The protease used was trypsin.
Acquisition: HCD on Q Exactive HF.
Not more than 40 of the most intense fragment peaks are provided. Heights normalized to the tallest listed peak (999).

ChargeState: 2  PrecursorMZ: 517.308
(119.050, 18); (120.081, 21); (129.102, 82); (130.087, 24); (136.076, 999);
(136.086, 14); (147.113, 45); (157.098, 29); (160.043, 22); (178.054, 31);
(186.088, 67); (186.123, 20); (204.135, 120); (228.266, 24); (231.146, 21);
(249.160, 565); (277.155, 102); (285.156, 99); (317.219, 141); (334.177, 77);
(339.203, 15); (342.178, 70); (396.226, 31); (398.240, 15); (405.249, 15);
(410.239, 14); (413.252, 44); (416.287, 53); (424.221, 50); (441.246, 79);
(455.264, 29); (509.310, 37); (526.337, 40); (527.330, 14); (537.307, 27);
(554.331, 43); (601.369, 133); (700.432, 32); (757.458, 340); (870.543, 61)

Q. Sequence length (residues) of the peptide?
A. Residues: 10.

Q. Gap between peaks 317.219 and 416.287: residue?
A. The two peaks differ by 99.068; this matches valine (V), residue mass 99.068.

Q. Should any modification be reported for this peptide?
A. No, there is none to report.

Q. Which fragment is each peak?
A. 147.113 y1 +K; 204.135 y2 +G; 317.219 y3 +I; 416.287 y4 +V; 601.369 y6 +GQ; 700.432 y7 +V; 757.458 y8 +G; 870.543 y9 +L; 277.155 b2 +YL; 334.177 b3 +G; 129.102 y1-H2O; 130.087 y1-NH3; 186.123 y2-H2O; 249.160 a2; 157.098 GV internal; 186.088 GQ internal; 285.156 VGQ internal; 342.178 GVGQ internal; 398.240 GQVI internal; 136.076 Y immonium

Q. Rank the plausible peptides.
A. YLGVGQVIGK, 0.99

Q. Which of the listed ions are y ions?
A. y1, y2, y3, y4, y6, y7, y8 and y9.

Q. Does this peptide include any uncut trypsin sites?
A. None.